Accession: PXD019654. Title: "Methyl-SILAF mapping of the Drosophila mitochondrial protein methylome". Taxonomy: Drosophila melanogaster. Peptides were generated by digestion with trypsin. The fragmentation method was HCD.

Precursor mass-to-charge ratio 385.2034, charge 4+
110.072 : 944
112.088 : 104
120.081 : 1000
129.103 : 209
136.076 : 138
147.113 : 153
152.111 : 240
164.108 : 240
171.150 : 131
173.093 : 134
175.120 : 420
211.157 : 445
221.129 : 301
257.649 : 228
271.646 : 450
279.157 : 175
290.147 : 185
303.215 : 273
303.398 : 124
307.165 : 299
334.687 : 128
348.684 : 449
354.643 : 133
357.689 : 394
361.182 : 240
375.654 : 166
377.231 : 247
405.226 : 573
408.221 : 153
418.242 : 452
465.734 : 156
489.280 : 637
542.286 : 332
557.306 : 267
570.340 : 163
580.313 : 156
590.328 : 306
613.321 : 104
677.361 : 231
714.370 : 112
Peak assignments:
110.072: Imm-H
112.088: Imm-R-NH3
120.081: Imm-F
129.103: y1-H2O
147.113: y1
152.111: y2++
173.093: internal AT
271.646: b4++
303.215: y2
307.165: b5++
348.684: b6-H2O++
357.689: b6++
377.231: a3
405.226: b3
418.242: y3
465.734: b8-H2O++
489.280: y4
542.286: b4
590.328: y5
613.321: b5
677.361: y6
714.370: b6
Top candidate: RTFHATFSTADRK [0.99]
Mods: none; Calculated monoisotopic mass: 1536.7797 Da; Backbone bonds with an ion: 10 of 12; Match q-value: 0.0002